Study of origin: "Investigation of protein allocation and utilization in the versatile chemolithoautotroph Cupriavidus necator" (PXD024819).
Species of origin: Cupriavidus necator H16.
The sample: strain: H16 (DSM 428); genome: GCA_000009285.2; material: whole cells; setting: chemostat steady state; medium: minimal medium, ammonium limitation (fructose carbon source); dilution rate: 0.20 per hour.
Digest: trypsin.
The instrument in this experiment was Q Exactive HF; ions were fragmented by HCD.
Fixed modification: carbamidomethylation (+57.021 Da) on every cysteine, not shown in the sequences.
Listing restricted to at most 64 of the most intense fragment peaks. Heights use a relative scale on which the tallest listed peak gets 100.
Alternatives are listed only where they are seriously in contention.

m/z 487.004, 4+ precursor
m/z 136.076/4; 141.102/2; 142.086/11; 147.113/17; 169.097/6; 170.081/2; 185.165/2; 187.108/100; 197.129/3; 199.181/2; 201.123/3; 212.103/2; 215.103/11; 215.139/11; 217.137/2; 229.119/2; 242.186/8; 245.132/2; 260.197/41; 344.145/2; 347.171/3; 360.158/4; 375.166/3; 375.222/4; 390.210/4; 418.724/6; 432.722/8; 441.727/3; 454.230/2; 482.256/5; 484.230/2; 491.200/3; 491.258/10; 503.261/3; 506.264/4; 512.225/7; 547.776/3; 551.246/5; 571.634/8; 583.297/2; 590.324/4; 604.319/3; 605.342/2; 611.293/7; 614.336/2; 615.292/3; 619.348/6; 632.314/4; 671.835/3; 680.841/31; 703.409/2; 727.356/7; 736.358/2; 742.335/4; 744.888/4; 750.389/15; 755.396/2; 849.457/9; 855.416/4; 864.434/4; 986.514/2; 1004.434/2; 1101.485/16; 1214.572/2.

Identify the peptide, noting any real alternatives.
DVELKPGGYHVMLMDLK
Reliability: 0.99

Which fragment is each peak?
136.076 is Y immonium | 147.113 is y(1) | 187.108 is a(2) | 201.123 is int. VE-CO | 212.103 is int. PGG | 215.103 is b(2) | 217.137 is int. ML-CO | 229.119 is int. VE | 242.186 is y(2)-H2O | 245.132 is int. ML | 260.197 is y(2) | 344.145 is b(3) | 360.158 is int. LMD | 375.166 is int. PGGY | 375.222 is y(3) | 454.230 is y(12)+++ | 491.200 is int. MLMD | 506.264 is y(4) | 512.225 is int. PGGYH | 611.293 is int. PGGYHV | 619.348 is y(5) | 632.314 is y(11)++ | 671.835 is y(12)-H2O++ | 680.841 is y(12)++ | 744.888 is y(13)++ | 750.389 is y(6) | 849.457 is y(7) | 986.514 is y(8)

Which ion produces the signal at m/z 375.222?
The ion y(3) gives the peak at m/z 375.222; it corresponds to the last 3 residues (DLK), charge 1+.

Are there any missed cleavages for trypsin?
Count: 0.

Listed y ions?
y1, y2, y3, y4, y5, y6, y7, y8, y11, y12 and y13.